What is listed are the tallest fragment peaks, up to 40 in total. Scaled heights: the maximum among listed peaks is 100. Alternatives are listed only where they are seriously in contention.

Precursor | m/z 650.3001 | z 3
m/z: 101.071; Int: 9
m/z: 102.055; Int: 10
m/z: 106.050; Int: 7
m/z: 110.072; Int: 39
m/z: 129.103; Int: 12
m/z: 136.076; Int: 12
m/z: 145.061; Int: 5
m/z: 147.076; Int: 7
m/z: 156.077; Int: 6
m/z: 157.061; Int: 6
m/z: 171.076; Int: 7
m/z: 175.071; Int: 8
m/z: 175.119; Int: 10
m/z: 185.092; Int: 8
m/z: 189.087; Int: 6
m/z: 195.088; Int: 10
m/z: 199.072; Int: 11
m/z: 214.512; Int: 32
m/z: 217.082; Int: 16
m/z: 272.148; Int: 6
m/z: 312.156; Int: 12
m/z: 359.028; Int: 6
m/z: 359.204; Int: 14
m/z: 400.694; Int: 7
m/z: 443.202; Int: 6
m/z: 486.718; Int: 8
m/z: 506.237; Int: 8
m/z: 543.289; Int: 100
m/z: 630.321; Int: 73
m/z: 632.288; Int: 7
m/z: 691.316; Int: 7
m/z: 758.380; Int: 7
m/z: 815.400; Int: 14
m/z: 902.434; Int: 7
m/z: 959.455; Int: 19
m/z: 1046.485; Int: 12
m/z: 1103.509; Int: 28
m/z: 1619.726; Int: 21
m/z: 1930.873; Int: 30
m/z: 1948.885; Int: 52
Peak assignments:
175.119  y1 +R
359.204  y3 +PS
543.289  y5 +PS
272.148  y5(2+)
630.321  y6 +S
758.380  y7 +Q
815.400  y8 +G
902.434  y9 +S
959.455  y10 +G
1046.485  y11 +S
1103.509  y12 +G
1619.726  y17
217.082  b2 +Q(+0.98)S
199.072  b2-18
312.156  b3-18
506.237  b5-18
691.316  b7-18
443.202  b9-18(2+)
486.718  b10-18(2+)
102.055  a1
189.087  a2
1948.885  p
145.061  int(GS)
185.092  int(SP)
195.088  int(GH)
101.071  imm. Q
110.072  imm. H
Shortlist:
* Q(+0.98)SLGHGQHGSGSGQSPSPSR (confidence 95%)
Modifications: deamidation on Q1
Chemical formula: C77H121N29O31
Calculated monoisotopic mass: 1947.8783 Da
Precursor mass error: +0.1 ppm
Explained intensity: 78%
Cleavages seen: 12 of 19
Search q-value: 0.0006

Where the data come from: Taxonomy: Nicotiana benthamiana. Experimental condition: material: leaf; extract: streptavidin-enriched biotinylated proteins; treatment: biotin labelling; method: Q Exactive HF, top7; pooled peak list. Proteins were digested with trypsin. Fragments with a clear isotope pattern were recalculated as singly charged ions.